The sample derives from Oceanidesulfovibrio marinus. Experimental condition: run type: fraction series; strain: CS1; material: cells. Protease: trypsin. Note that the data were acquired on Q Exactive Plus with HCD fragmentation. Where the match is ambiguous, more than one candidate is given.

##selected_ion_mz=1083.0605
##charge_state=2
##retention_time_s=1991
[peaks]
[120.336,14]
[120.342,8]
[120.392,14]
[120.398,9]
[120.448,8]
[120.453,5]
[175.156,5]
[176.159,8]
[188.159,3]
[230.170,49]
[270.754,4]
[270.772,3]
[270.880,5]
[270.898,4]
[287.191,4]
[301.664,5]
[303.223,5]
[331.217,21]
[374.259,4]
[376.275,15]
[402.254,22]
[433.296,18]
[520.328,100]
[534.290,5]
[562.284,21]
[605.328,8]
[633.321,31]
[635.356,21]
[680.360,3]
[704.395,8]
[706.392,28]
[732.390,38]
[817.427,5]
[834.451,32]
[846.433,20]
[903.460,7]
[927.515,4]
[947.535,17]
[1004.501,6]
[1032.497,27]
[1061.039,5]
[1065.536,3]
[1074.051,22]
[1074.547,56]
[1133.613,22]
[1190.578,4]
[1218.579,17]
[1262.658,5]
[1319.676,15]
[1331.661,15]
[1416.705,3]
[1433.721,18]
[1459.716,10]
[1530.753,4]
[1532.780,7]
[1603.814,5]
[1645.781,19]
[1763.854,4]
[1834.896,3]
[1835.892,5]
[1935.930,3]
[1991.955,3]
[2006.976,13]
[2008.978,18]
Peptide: [+229.1629]-TAC[+57.0215]AVNGEWIQADSGK[+229.1629]
Certainty: near certain
Alternative assignments: n/a
Modifications: a TMT 6/10/11-plex tag on the N-terminus, carbamidomethylation on C3 and a TMT 6/10/11-plex tag on K16
Elemental formula: C87[13C]8H151N23[15N]2O30S
Theoretical neutral mass: 2164.0988 Da
Precursor error: +3.5 ppm
Matched intensity: 83%
Precursor neutral mass: 2164.106 Da
Annotation:
230.17 cleaved tag
303.22 a1
331.22 b1
374.26 a2
376.28 y1
402.25 b2
433.30 y2
520.33 y3
534.29 a3
562.28 b3
605.33 a4
633.32 b4
635.36 y4
704.40 a5
706.39 y5
732.39 b5
817.43 y6-NH3
834.45 y6
846.43 b6
903.46 b7
947.54 y7
1004.50 a8
1032.50 b8
1074.05 prec-H2O++
1074.55 prec-NH3++
1133.61 y8
1190.58 a9
1218.58 b9
1262.66 y9
1319.68 y10
1331.66 b10
1416.71 y11-NH3
1433.72 y11
1459.72 b11
1530.75 b12
1532.78 y12
1603.81 y13
1645.78 b13
1763.85 y14
1834.90 y15
1835.89 y15 isotope